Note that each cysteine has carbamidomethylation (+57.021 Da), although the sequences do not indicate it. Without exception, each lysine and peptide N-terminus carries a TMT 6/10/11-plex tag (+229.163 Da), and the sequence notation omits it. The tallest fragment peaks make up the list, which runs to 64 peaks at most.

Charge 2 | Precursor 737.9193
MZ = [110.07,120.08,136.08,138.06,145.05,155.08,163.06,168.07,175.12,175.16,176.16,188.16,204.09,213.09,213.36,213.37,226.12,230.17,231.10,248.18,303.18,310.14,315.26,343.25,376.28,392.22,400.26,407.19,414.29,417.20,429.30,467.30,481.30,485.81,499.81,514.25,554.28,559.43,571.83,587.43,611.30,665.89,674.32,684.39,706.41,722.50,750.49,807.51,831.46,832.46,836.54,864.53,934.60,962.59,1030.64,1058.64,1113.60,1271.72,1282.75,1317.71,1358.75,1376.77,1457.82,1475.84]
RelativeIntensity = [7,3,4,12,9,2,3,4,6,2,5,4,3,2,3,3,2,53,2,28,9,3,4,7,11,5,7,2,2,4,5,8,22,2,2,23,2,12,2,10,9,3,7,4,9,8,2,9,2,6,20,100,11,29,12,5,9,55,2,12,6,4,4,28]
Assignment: KYGGPPPDSV - 99%
PTMs: only the fixed ones; Calculated mass: 1473.8233 Da; Share of listed intensity explained: 45%; Backbone bonds with an ion: 6 of 9; Neutral mass: 1473.824 Da; Termini: one end was not made by the enzyme
Fragment ions:
  136.08 imm(Y)
  230.17 whole tag
  310.14 internal PPD
  407.19 internal PPPD
  417.20 y4
  481.30 b5++
  514.25 y5
  559.43 a1
  587.43 b1
  611.30 y6
  722.50 a2
  750.49 b2
  807.51 b3
  836.54 a4
  864.53 b4
  1030.64 a6
  1058.64 b6

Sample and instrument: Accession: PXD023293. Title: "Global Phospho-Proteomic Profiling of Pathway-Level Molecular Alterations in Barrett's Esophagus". Origin (species): Homo sapiens. Recorded for this sample: material: esophageal biopsy; multiplexed: Barrett's esophagus, paired adjacent normal and non-Barrett's control biopsies. enzyme=trypsin. MS used: Q Exactive HF-X. Fragment peaks have been charge-reduced to 1+ wherever their charge could be determined.